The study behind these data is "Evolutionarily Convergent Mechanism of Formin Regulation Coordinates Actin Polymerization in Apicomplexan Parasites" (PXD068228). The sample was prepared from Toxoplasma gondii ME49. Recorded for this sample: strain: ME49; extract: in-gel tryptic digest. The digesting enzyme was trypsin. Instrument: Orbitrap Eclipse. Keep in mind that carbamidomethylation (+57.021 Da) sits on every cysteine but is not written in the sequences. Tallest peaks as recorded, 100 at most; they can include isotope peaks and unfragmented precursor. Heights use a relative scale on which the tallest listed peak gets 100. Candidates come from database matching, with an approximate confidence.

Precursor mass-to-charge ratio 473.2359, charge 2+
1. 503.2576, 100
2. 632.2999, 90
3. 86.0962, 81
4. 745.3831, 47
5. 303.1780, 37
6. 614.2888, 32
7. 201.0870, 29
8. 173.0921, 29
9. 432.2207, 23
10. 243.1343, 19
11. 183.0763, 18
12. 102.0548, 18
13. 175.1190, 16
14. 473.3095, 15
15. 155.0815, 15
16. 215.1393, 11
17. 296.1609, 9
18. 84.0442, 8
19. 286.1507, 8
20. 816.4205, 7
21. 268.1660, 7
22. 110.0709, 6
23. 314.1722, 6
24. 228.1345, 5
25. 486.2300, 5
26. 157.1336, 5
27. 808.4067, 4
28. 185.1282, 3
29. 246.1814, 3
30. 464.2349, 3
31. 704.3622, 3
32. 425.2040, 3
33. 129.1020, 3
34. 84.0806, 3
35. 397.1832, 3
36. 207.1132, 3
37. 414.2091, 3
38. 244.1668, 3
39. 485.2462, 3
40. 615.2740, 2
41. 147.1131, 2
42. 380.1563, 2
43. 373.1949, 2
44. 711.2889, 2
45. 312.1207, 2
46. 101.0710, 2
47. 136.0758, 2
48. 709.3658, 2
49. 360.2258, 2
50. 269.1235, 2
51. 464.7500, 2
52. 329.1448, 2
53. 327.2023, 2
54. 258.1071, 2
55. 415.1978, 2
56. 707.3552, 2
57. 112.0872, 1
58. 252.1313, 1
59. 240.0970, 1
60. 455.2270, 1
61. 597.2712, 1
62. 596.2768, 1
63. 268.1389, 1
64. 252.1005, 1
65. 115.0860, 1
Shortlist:
1. EALEAEQR (prob. 0.99)
Modified residues: none
Theoretical neutral mass: 944.4563 Da
Error: +1.0 ppm
Cleavages seen: 7 of 7
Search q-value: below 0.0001
Source protein: aspartate--tRNA ligase (TGME49_202530, S8F9A0)
Residues: 275-282
Residues the ladder does not order: none
Assignments:
84.0442 → imm. E-H2O
86.0962 → imm. L/I
101.0710 → imm. Q
102.0548 → a1+
112.0872 → imm. R-NH3
157.1336 → AL-CO internal
173.0921 → a2+
175.1190 → y1+
183.0763 → b2-H2O+
185.1282 → AL internal
201.0870 → b2+
215.1393 → LE-CO internal
240.0970 → EQ-H2O internal
243.1343 → LE internal
252.1313 → y4++
258.1071 → EQ internal
286.1507 → y2-NH3+
296.1609 → b3-H2O+
303.1780 → y2+
314.1722 → b3+
329.1448 → AEQ internal
373.1949 → y6++
414.2091 → y3-H2O+
415.1978 → y3-NH3+
425.2040 → b4-H2O+
432.2207 → y3+
464.2349 → parent-H2O++
485.2462 → y4-H2O+
486.2300 → y4-NH3+
503.2576 → y4+
614.2888 → y5-H2O+
615.2740 → y5-NH3+
632.2999 → y5+
745.3831 → y6+
816.4205 → y7+